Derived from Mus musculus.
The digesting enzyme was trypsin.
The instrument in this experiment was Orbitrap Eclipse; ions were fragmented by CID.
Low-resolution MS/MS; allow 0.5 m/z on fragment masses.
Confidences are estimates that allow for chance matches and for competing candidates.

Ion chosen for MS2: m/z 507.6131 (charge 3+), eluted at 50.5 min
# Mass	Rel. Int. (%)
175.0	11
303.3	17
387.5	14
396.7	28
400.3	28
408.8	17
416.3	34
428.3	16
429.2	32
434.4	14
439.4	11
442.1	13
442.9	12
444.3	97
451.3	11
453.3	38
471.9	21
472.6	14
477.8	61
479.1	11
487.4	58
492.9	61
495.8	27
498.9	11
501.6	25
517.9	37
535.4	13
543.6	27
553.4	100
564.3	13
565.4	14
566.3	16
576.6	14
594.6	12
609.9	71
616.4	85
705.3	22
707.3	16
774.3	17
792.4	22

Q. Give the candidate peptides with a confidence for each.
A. (tmtpro)-GDVESIEAIQR
Confidence: very high, 99%
Runners-up: -

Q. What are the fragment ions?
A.
y1: 175.0
y2: 303.3
b5^2: 396.7
y7^2: 408.8
y3: 416.3
b6-H2O^2: 444.3
b6^2: 453.3
y4: 487.4
b7^2: 517.9
b8^2: 553.4
b9^2: 609.9
y5: 616.4
b4: 705.3
b5: 792.4

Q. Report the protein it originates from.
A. Leucine-rich PPR motif-containing protein, mitochondrial (Lrpprc, Q6PB66), residues 1152 to 1162.

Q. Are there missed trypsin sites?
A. None present.

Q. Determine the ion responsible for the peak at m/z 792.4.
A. Ion b5 is the peak at m/z 792.4: the first 5 residues (GDVES), charge 1+.

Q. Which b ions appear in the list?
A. b4, b5, b6, b7, b8 and b9.